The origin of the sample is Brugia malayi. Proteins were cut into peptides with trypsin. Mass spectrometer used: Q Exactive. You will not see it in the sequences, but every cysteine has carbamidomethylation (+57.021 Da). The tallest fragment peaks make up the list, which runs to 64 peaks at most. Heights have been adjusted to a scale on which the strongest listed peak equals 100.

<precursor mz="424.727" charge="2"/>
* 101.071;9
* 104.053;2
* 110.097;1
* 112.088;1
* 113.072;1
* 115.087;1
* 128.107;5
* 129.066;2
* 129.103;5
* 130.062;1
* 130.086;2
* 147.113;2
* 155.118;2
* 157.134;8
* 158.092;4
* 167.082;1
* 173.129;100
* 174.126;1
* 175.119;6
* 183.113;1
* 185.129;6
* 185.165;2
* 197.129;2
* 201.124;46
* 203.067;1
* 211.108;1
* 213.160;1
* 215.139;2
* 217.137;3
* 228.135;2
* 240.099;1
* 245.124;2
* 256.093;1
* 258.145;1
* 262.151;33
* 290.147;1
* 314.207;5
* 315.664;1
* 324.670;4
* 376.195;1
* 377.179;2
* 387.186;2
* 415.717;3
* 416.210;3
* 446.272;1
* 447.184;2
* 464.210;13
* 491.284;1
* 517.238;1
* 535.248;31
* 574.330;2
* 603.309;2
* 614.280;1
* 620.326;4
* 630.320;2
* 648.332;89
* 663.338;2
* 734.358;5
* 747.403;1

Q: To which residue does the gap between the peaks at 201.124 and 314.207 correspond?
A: Difference 113.083, in line with leucine or isoleucine (L/I) (residue mass 113.084).

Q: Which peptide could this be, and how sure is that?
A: TVLASDSR, 0.99

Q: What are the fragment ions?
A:
mz,ion
175.119,y1
262.151,y2
377.179,y3
464.210,y4
535.248,y5
648.332,y6
324.670,y6^2
747.403,y7
201.124,b2
314.207,b3
158.092,y1-NH3
245.124,y2-NH3
447.184,y4-NH3
517.238,y5-H2O
630.320,y6-H2O
315.664,y6-H2O^2
183.113,b2-H2O
173.129,a2
416.210,precursor-NH3^2
157.134,int LA-CO
185.129,int LA
185.165,int VL-CO
203.067,int SD
213.160,int VL
387.186,int LASD
112.088,imm R-NH3